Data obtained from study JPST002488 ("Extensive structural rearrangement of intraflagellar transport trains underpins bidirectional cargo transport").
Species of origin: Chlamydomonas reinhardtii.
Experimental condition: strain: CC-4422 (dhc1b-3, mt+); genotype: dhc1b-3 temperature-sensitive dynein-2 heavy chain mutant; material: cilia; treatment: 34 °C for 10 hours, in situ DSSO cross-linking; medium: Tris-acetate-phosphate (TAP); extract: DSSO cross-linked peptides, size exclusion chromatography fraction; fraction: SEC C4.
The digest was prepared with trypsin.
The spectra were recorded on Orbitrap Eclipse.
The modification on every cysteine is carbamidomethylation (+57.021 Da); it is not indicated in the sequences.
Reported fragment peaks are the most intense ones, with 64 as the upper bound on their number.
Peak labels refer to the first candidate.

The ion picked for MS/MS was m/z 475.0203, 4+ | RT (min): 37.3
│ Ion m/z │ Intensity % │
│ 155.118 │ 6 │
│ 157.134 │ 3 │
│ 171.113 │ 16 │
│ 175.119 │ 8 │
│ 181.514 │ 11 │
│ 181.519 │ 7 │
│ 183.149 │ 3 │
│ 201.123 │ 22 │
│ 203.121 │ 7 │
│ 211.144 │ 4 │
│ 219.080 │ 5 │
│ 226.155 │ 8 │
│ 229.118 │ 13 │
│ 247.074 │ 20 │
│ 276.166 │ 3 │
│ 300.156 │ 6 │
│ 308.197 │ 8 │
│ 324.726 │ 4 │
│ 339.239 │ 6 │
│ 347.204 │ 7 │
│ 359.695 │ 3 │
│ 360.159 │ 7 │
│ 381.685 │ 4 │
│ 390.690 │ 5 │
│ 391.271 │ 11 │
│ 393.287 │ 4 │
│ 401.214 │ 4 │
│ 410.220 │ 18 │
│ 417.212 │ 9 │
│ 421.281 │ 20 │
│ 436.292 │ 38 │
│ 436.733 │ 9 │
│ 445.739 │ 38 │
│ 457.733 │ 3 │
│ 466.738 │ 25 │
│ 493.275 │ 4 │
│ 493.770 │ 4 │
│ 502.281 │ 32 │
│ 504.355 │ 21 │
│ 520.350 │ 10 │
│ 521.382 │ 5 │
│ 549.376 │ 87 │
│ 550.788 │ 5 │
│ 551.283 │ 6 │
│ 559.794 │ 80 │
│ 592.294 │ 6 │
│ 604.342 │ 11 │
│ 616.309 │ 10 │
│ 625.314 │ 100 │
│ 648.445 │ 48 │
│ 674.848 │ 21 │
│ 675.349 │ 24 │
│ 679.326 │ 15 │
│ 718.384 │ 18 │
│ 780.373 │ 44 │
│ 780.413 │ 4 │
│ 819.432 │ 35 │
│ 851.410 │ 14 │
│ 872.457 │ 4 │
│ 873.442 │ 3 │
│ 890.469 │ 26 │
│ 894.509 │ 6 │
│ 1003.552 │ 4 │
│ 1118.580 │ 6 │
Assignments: y1 +R at 175.119, y2 +T at 276.166, y3 +A at 347.204, y5 +KE at 604.342, y6 +N at 718.384, y6++ at 359.695, y7 +T at 819.432, y7++ at 410.220, y8 +A at 890.469, y8++ at 445.739, y9 +L at 1003.552, y9++ at 502.281, y10 +D at 1118.580, y10++ at 559.794, y11++ +M at 625.314, y11+++ at 417.212, y12++ +V at 674.848, b2 +KP at 226.155, b4 +PL at 436.292, b5 +L at 549.376, b6 +V at 648.445, b6++ at 324.726, b8 +MD at 894.509, y7-H2O++ at 401.214, y8-H2O at 872.457, y8-NH3 at 873.442, y8-H2O++ at 436.733, y9-H2O++ at 493.275, y9-NH3++ at 493.770, y10-H2O++ at 550.788, y10-NH3++ at 551.283, y11-H2O++ at 616.309, a5 at 521.382, int. PL-CO at 183.149, int. DL-CO at 201.123, int. PL at 211.144, int. MD-CO at 219.080, int. DL at 229.118, int. MD at 247.074, int. DLA at 300.156, int. PPL at 308.197, int. MDL at 360.159, int. PPLL at 421.281, int. PPLLV at 520.350, y12++ 13C at 675.349
What it could be:
1. KPPLLVMDLATNKEATR [99%]
Precursor mass error: +1.0 ppm | Intensity explained: 79% | Cleavages seen: 13 of 16 | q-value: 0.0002